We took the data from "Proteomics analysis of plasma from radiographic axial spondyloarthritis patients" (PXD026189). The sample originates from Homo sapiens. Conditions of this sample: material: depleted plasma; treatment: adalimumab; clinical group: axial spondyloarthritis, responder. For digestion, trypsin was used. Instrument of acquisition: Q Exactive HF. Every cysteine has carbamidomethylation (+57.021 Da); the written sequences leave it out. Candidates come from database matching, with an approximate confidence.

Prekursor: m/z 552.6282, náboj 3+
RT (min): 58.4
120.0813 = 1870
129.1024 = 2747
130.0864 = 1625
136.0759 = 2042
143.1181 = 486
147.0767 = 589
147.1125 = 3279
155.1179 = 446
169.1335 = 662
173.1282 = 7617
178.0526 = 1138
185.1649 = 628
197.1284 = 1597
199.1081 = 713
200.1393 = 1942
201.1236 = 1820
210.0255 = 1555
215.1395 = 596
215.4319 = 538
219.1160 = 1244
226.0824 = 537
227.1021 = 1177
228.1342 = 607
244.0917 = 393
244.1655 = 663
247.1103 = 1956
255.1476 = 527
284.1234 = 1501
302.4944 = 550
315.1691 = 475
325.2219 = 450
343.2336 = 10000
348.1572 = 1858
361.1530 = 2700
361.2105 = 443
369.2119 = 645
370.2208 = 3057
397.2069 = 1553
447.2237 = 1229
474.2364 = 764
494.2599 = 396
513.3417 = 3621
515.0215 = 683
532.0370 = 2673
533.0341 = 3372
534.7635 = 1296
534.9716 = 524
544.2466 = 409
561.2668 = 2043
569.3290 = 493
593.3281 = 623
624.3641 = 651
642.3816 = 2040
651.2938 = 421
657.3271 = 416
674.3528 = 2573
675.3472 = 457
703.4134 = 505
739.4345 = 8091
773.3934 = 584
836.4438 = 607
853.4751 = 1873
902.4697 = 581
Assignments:
147.1125 → y1+
343.2336 → y3+
513.3417 → y5+
642.3816 → y6+
739.4345 → y7+
370.2208 → y7++
853.4751 → y8+
201.1236 → b2+
348.1572 → b3+
447.2237 → b4+
561.2668 → b5+
674.3528 → b6+
129.1024 → y1-H2O+
130.0864 → y1-NH3+
325.2219 → y3-H2O+
624.3641 → y6-H2O+
836.4438 → y8-NH3+
544.2466 → b5-NH3+
657.3271 → b6-NH3+
173.1282 → a2+
169.1335 → int PV-CO
197.1284 → int PV
199.1081 → int PE-CO
200.1393 → int NI-CO
219.1160 → int VM[+15.9949]-CO
226.0824 → int EN-H2O
227.1021 → int PE
228.1342 → int NI
244.0917 → int EN
247.1103 → int VM[+15.9949]
284.1234 → int PEG
361.1530 → int M[+15.9949]VN
397.2069 → int PEGI
474.2364 → int M[+15.9949]VNI
494.2599 → int PEGIP
593.3281 → int PEGIPV
Best match: TVM[+15.9949]VNIENPEGIPVK - 0.99
Monoisotopic mass: 1654.8600 Da | Error: +1.7 ppm | Bond coverage: 11 of 14 | Protein: Complement C3 (C3, P01024) | Observed mass: 1654.863 Da | Stretches of unproven order: T1-V2, G11-I12, P13-V14